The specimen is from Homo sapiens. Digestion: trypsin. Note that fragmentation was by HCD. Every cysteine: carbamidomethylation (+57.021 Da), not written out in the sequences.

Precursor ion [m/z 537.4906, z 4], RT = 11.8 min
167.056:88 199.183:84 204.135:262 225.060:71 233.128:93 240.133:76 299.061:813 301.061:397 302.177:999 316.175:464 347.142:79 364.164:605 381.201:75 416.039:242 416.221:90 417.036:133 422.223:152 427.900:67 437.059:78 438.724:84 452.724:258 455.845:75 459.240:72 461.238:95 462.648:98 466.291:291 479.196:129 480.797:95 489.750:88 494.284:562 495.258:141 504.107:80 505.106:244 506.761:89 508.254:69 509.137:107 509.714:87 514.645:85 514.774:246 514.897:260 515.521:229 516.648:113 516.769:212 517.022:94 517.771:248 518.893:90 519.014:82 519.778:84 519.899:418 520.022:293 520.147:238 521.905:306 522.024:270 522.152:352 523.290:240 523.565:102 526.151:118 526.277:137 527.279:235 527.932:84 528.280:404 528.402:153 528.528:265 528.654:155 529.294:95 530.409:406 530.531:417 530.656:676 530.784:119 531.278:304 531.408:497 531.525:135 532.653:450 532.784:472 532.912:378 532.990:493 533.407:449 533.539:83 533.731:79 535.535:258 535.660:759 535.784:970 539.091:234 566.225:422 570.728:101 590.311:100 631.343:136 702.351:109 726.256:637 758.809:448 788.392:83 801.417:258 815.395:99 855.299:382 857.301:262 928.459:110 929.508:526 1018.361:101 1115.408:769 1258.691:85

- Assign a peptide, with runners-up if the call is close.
  HRSIHSGEKPYECSDCGK
Confidence: 0.99
Alternatives: none

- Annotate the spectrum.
  204.135 = y2; 364.164 = y3; 479.196 = y4; 566.225 = y5; 726.256 = y6; 855.299 = y7; 1018.361 = y8; 1115.408 = y9; 758.809 = y13(2+); 381.201 = b3; 494.284 = b4; 631.343 = b5; 316.175 = b5(2+); 240.133 = b6(3+); 452.724 = b8(2+); 516.769 = b9(2+); 347.142 = y3-NH3; 508.254 = b9-NH3(2+); 702.351 = b12-H2O(2+); 466.291 = a4; 532.990 = precursor-H2O(4+)